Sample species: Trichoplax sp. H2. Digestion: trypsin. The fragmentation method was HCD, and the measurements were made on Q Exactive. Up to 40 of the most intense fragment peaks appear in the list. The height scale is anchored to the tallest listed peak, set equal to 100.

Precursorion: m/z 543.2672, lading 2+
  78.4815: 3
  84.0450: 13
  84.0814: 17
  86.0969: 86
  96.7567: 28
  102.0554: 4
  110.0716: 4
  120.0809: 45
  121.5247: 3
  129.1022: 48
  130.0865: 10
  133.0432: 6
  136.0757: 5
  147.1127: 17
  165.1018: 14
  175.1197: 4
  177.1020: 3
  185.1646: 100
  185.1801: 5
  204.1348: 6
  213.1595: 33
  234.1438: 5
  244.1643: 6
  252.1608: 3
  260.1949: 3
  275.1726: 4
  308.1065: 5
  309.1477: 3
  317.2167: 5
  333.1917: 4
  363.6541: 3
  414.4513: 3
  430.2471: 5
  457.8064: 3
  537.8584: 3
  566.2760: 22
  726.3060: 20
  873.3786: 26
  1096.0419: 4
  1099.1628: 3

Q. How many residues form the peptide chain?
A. It has 10 residues.

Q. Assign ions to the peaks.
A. 147.1127 y1; 234.1438 y2; 566.2760 y6; 726.3060 y7; 363.6541 y7^2+; 873.3786 y8; 213.1595 b2; 129.1022 y1-18; 130.0865 y1-17; 185.1646 a2; 308.1065 int(FC[Carbamidomethyl]); 84.0814 Imm-K-17; 86.0969 Imm-L/I; 120.0809 Imm-F; 133.0432 Imm-C(cam)

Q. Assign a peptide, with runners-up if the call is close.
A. LVFC[Carbamidomethyl]SSSASK (confidence 99%)

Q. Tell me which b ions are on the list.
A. b2.